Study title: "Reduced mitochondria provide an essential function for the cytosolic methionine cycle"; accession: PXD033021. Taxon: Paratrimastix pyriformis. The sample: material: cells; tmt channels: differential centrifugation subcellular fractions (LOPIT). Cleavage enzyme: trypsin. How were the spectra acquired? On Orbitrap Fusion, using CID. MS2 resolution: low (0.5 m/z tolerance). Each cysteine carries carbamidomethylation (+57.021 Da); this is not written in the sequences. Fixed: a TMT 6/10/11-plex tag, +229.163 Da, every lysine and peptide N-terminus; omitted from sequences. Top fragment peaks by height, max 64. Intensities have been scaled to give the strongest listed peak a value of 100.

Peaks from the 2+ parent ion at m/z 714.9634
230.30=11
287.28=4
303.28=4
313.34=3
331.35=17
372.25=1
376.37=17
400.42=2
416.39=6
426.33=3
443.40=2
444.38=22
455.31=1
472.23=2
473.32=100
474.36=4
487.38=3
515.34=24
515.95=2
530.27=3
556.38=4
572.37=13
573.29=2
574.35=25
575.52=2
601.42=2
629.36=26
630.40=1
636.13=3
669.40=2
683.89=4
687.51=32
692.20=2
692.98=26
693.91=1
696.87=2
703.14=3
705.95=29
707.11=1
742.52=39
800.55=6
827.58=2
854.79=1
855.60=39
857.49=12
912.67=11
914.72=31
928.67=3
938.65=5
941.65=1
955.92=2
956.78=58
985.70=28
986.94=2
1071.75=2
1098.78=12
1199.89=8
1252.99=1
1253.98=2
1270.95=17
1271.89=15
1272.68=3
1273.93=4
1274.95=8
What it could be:
  TIAGGILTPK | confident, 99%
Mods: only the fixed ones | Elemental formula: C60[13C]8H119N13[15N]2O17 | Calculated mass: 1427.9117 Da | Explained intensity: 79% | Backbone bonds with an ion: 9 of 9 | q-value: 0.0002 | Source protein: Dihydroxy-2-naphthoate octaprenyltransferase (PAPYR_416, A0ABQ8V251) | Residues: 81-90 | Protein's organism: Paratrimastix pyriformis | Order not fixed by the main ion series: none
Annotation: 376.37 = y1, 473.32 = y2, 574.35 = y3, 687.51 = y4, 800.55 = y5, 857.49 = y6, 914.72 = y7, 985.70 = y8, 1098.78 = y9, 331.35 = b1, 444.38 = b2, 515.34 = b3, 572.37 = b4, 629.36 = b5, 742.52 = b6, 855.60 = b7, 956.78 = b8, 556.38 = y3-H2O, 669.40 = y4-H2O, 426.33 = b2-H2O, 938.65 = b8-H2O, 303.28 = a1, 416.39 = a2, 487.38 = a3, 827.58 = a7, 928.67 = a8, 705.95 = precursor-H2O²⁺, 474.36 = y2+i, 573.29 = b4+i, 575.52 = y3+i, 630.40 = b5+i